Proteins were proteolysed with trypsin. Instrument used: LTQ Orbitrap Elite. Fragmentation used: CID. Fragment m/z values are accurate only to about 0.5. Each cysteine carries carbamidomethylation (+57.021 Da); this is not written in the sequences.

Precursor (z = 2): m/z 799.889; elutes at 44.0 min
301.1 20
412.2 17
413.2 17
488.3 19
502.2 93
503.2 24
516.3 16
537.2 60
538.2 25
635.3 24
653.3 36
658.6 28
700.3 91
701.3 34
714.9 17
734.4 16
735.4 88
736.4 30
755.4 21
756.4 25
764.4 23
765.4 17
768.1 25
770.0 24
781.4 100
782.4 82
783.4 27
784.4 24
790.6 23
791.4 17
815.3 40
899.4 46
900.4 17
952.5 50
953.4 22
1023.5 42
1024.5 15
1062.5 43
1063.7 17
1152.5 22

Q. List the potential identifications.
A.
1. GLLYEAHDYPAHGR: 0.99

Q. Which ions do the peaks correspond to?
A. {"537.2": "y5", "538.2": "y5 M+1", "658.6": "y11++", "700.3": "y6", "701.3": "y6 M+1", "714.9": "y12++", "756.4": "a7", "784.4": "b7", "815.3": "y7", "899.4": "b8", "900.4": "b8 M+1", "952.5": "y8", "953.4": "y8 M+1", "1023.5": "y9", "1024.5": "y9 M+1", "1062.5": "b9", "1063.7": "b9 M+1", "1152.5": "y10"}

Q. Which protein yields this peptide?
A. Spore germination protein (HNR31_002846, A0A7W0BYT2), residues 301 to 314.

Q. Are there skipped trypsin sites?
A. None.

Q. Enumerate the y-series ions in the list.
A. y5, y6, y7, y8, y9, y10, y11 and y12.